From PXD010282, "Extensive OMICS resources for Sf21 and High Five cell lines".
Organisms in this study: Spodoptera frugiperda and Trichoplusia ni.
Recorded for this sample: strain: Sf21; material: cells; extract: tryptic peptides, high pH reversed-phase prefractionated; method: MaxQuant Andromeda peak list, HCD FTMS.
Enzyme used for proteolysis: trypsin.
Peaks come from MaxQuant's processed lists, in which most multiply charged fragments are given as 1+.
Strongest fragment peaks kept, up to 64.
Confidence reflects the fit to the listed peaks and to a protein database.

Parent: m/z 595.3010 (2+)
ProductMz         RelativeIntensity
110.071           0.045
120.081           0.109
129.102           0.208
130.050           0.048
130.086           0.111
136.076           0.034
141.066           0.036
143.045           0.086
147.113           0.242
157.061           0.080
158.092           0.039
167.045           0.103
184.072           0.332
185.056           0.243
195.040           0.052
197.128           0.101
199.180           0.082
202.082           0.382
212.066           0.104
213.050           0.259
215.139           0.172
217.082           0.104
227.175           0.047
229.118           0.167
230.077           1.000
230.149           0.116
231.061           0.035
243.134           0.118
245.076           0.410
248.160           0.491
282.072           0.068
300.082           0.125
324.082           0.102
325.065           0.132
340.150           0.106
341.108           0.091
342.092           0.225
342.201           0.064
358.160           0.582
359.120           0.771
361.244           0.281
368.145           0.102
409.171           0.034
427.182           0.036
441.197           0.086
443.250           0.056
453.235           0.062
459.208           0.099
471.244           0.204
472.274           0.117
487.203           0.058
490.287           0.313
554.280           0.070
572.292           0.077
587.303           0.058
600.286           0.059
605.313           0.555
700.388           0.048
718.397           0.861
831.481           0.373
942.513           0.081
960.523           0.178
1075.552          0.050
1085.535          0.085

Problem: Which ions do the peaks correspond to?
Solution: 147.113: y1 +K, 248.160: y2 +T, 361.244: y3 +L, 490.287: y4 +E, 605.313: y5 +D, 718.397: y6 +I, 831.481: y7 +I, 960.523: y8 +E, 1075.552: y9 +D, 230.077: b2 +ND, 359.120: b3 +E, 129.102: y1-H2O, 130.086: y1-NH3, 230.149: y2-H2O, 472.274: y4-H2O, 587.303: y5-H2O, 700.388: y6-H2O, 942.513: y8-H2O, 212.066: b2-H2O, 213.050: b2-NH3, 341.108: b3-H2O, 342.092: b3-NH3, 202.082: a2, 197.128: int LT-H2O, 199.180: int II-CO, 215.139: int LT, 217.082: int DE-CO, 227.175: int II, 229.118: int ID, 243.134: int EI, 245.076: int DE, 340.150: int DEI-H2O, 342.201: int IID, 358.160: int DEI, 459.208: int DELT, 471.244: int DEII

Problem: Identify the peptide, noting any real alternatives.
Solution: NDEIIDELTK
Estimated probability: 99%

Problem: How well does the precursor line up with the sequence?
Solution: m/z calculated: 595.3010. Resulting error: 0.0 ppm.

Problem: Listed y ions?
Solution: y1, y2, y3, y4, y5, y6, y7, y8 and y9.

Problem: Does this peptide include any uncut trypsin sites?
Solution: No site was missed.

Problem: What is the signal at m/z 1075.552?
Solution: Peak m/z 1075.552 -> y9: the last 9 residues (DEIIDELTK), charge 1+.